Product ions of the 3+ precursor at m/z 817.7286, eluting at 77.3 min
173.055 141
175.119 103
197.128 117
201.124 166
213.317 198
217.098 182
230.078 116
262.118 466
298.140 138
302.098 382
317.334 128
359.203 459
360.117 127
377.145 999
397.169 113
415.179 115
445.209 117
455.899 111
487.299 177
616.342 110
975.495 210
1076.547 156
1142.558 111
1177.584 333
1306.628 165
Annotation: {"y3 +PRS": 359.203, "y4 +K": 487.299, "y5 +E": 616.342, "y8 +EMV": 975.495, "y9 +T": 1076.547, "y10 +T": 1177.584, "y11 +E": 1306.628, "b2 +FN": 262.118, "b3 +D": 377.145, "b3-17": 360.117, "internal-GD": 173.055, "internal-ND": 230.078, "internal-GDE": 302.098, "internal-IGDE": 415.179}
Suggested sequence: FNDIQIGDEIETTEMVEKPRS (90%)
Chemical formula: C104H167N27O39S
Monoisotopic mass: 2450.1635 Da
Error: +0.2 ppm
Intensity explained: 73%
Cleavages seen: 9 of 20
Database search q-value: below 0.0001
Observed mass: 2450.164 Da
Residues the ladder does not order: F1-N2, I4-I10, E14-V16, P19-S21

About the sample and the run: The material is from Microbacterium sp. LEw-1055. Recorded for this sample: strain: Viu22. Digestion: trypsin. Acquisition was done on Q Exactive HF.